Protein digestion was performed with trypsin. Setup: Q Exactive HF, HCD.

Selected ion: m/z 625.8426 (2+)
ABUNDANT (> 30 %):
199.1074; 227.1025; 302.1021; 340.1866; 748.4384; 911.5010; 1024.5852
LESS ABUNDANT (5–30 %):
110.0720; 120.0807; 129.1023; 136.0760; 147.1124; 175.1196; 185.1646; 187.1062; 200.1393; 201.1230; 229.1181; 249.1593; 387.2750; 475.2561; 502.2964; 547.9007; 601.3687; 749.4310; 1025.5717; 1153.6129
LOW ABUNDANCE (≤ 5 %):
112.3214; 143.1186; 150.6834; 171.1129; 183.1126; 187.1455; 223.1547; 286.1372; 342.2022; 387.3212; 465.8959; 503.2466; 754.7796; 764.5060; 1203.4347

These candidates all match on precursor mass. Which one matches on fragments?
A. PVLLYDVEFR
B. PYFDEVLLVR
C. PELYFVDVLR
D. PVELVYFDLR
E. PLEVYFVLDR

Option C.

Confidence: firm, 99%
Interpreted peaks:
- immonium F, 120.0807
- immonium Y, 136.0760
- y1, 175.1196
- a2, 199.1074
- b2, 227.1025
- b3, 340.1866
- y3, 387.2750
- a4, 475.2561
- y4, 502.2964
- b4, 503.2466
- y5, 601.3687
- y6, 748.4384
- y7, 911.5010
- y8, 1024.5852
- y9, 1153.6129